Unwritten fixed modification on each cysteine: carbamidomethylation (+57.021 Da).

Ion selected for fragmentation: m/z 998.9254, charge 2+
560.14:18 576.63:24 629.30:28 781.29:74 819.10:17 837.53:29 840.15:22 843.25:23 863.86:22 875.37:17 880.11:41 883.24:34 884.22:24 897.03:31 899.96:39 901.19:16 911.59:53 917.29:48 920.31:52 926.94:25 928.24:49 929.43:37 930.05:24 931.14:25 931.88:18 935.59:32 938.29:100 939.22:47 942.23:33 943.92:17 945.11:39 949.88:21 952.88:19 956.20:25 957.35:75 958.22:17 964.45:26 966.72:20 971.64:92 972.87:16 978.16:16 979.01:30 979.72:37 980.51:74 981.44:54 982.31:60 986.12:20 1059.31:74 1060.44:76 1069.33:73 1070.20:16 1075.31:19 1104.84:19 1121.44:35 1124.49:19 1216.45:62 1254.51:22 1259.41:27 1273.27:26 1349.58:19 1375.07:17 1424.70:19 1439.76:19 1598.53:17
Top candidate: FGGDTPYSIMFGPDICGY
Estimated probability: 90%
Other candidates: none close
Modified residues: only the fixed ones
Formula: C91H125N19O28S2
Calculated mass: 1995.8383 Da
Precursor mass error: -1.0 ppm
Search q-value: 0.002
Neutral mass: 1995.836 Da
Cleavage: one end was not made by the enzyme
Order not fixed by the main ion series: F1-Y7, S8-I9, G12-I15, C16-Y18
Identified fragments:
781.29 → y7+
928.24 → y8+ +F
1059.31 → y9+ +M
1259.41 → y11+ +SI
938.29 → b9+
1069.33 → b10+ +M
1216.45 → b11+ +F
1598.53 → b15+
920.31 → b9-H2O+
929.43 → y8+ 13C
939.22 → b9+ 13C
1070.20 → b10+ 13C

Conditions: Enzyme: trypsin. The fragmentation method was CID. MS2 resolution: low (0.5 m/z tolerance).